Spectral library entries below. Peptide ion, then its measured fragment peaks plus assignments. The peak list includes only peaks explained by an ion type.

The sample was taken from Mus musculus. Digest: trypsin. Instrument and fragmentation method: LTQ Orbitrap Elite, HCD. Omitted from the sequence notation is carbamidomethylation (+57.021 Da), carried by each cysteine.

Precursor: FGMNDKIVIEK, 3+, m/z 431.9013
120.081	100	imm. F
129.102	85	y1-H2O
130.086	14	y1-NH3
147.113	27	y1
258.145	16	y2-H2O
276.156	10	y2
389.241	8	y3
479.782	7	y8++
488.308	12	y4
573.813	32	y10++
601.391	7	y5
P(correct): 0.99

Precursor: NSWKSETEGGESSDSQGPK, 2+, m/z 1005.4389
129.102	34	y1-H2O
147.113	3	y1
159.092	100	imm. W
174.087	6	a2
202.082	16	b2
226.155	5	y2-H2O
244.166	16	y2
274.119	4	internal SW
301.188	38	y3
315.182	25	internal WK
360.167	5	a3
370.151	26	b3-H2O
388.162	46	b3
402.214	4	internal SWK
412.219	6	y4-NH3
429.246	8	y4
516.276	47	y5
585.277	5	b5-H2O
586.268	4	b5-NH3
603.289	15	b5
631.305	10	y6
714.321	8	b6-H2O
718.338	11	y7
732.331	12	b6
802.856	6	y16-H2O++
805.369	24	y8
811.861	33	y16++
815.369	4	b7-H2O
833.376	6	b7
904.901	17	y17++
905.401	22	y17++ isotope
934.411	8	y9
944.406	5	b8-H2O
948.415	7	y18++
948.919	10	y18++ isotope
962.419	7	b8
991.432	17	y10
996.433	18	p-H2O++
996.930	40	p-NH3++
1048.453	56	y11
1159.482	5	y12-H2O
1177.495	27	y12
1260.535	3	y13-H2O
1261.532	3	y13-H2O isotope
1278.545	39	y13
1389.575	6	y14-H2O
1407.584	22	y14
1622.710	14	y16
P(correct): 0.99

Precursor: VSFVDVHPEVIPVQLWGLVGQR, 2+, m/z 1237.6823
120.080	2	imm. F
175.118	4	y1
227.101	2	internal PE
235.116	4	internal HP
237.134	4	internal VH
316.165	7	b3-H2O
325.186	2	internal PVQ
326.170	5	internal PEV
334.175	3	b3
352.160	3	internal DVH
360.198	4	y3
362.170	4	internal FVD
433.243	3	b4
439.254	4	internal PEVI
449.202	6	internal SFVD
451.228	2	internal VDVH
459.266	2	y4
463.232	2	internal VHPE
530.261	12	b5-H2O
548.271	17	b5
619.342	4	a6
647.339	9	b6
756.402	19	a7
766.391	4	b7-H2O
784.398	36	b7
815.452	4	y7
845.984	4	y15++
905.508	15	y16-H2O++
914.514	19	y16++
928.534	3	y8
964.048	6	y17++
1010.490	4	b9
1021.561	3	y18++
1056.593	3	y9
1071.095	2	y19++
1081.566	2	a10
1109.560	9	b10
1222.647	13	b11
1228.669	5	p-H2O++
1252.714	47	y11
1365.797	13	y12
1464.866	7	y13
1593.910	5	y14
1673.944	2	y15-NH3
1690.962	100	y15
1828.020	12	y16
P(correct): 0.99

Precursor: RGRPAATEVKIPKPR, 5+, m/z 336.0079
136.590	11	y2++
158.093	8	y1-NH3
175.119	70	y1
185.619	6	b3++
226.155	35	internal PK
249.164	11	y4++
255.146	15	y2-NH3
269.664	20	b5++
272.172	100	y2
279.861	7	y7+++
305.183	20	b6++
346.702	17	b7-H2O++
353.204	6	b3-NH3
355.707	26	b7++
393.900	7	b11+++
411.226	6	b8-H2O++
420.229	58	b8++
469.763	13	b9++
497.320	64	y4
533.810	50	b10++
610.404	10	y5
P(correct): 0.99